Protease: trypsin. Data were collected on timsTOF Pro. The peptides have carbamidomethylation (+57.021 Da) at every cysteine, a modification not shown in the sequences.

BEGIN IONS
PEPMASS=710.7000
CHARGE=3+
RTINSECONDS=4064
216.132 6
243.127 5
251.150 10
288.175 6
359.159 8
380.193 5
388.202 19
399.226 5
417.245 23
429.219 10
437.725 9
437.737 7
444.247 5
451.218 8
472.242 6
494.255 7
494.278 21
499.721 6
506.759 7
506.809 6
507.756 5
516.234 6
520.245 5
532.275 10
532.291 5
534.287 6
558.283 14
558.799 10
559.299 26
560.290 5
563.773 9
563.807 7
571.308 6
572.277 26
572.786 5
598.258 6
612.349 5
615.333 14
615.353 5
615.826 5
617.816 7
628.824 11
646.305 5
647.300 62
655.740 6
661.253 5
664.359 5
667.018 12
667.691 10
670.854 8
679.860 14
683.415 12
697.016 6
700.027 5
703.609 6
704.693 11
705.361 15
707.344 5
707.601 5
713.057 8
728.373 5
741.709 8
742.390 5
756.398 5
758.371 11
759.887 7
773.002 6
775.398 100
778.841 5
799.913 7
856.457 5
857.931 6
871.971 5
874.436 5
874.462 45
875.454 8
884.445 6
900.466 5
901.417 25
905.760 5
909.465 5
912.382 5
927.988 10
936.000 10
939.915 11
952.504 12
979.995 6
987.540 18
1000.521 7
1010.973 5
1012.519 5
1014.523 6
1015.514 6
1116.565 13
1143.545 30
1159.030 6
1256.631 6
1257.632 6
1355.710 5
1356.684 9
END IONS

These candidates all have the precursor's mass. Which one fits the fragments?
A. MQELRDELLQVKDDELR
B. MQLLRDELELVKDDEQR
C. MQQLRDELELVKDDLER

The peptide is MQQLRDELELVKDDLER (C). Count of matched b and y ions: 13 for A, 2 for B and 25 for C.

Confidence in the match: very high
Ion assignments: y3 = 417.245, y4 = 532.275, y5 = 647.300, y6 = 775.398, y6++ = 388.202, y7 = 874.462, y7++ = 437.737, y8 = 987.540, y8++ = 494.278, y9++ = 558.799, y10++ = 615.333, y11++ = 679.860, y14++ = 871.971, y15++ = 936.000, y16+++ = 667.018, b7 = 901.417, b7++ = 451.218, b8 = 1014.523, b8++ = 507.756, b9 = 1143.545, b9++ = 572.277, b10 = 1256.631, b10++ = 628.824, b11 = 1355.710, b12++ = 742.390, b13++ = 799.913, y6-NH3 = 758.371, y7-H2O = 856.457, y7-NH3++ = 429.219, y11-H2O++ = 670.854, y12-H2O++ = 728.373, b9-NH3++ = 563.773, precursor-H2O+++ = 704.693, int(KDD) = 359.159, int(KDDL) = 472.242, b10 iso1 = 1257.632